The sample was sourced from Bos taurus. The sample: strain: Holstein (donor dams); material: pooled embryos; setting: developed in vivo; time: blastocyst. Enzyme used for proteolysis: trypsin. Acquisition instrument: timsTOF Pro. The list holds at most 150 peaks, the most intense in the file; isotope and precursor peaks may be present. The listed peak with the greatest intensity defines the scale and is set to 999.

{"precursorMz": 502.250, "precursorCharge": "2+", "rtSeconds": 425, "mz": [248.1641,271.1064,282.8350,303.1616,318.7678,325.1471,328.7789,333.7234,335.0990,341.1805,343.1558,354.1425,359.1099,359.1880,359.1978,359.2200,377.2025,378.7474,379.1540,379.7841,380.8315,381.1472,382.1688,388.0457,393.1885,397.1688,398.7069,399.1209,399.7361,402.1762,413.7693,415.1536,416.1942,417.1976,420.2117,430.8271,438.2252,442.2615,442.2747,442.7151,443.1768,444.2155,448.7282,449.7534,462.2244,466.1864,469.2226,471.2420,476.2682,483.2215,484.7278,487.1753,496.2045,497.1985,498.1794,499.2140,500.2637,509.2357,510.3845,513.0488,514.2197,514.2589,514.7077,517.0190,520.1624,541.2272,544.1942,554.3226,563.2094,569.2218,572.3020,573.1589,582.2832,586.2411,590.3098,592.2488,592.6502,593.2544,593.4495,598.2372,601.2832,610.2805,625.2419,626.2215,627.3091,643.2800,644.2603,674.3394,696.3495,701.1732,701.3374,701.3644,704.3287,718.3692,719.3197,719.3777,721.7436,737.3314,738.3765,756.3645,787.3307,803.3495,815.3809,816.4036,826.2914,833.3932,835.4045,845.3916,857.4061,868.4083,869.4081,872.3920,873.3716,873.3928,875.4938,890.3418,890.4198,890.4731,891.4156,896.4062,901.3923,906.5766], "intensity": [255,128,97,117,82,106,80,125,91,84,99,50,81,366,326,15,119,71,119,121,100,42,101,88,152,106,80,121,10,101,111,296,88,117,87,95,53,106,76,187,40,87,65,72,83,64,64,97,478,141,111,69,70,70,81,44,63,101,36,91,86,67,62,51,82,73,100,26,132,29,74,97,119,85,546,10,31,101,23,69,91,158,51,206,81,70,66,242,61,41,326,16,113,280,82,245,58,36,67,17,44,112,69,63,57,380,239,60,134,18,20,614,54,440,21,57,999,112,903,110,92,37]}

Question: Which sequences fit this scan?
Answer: {"LGDQNVETK": "99%"}

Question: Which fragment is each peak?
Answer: [(248.1641, "y2"), (359.1880, "y3-H2O"), (377.2025, "y3"), (397.1688, "b4-NH3"), (415.1536, "int(GDQN)"), (417.1976, "y7 2+"), (476.2682, "y4"), (572.3020, "y5-H2O"), (590.3098, "y5"), (610.2805, "b6-NH3"), (627.3091, "b6"), (701.3374, "y6-NH3"), (718.3692, "y6"), (719.3777, "y6 13C"), (756.3645, "b7"), (815.3809, "y7-H2O"), (833.3932, "y7"), (857.4061, "b8"), (872.3920, "y8-H2O"), (873.3928, "y8-H2O 13C"), (890.4198, "y8"), (891.4156, "y8 13C")]

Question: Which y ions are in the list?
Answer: y2, y3, y4, y5, y6, y7 and y8.

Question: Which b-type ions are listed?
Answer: b6, b7 and b8.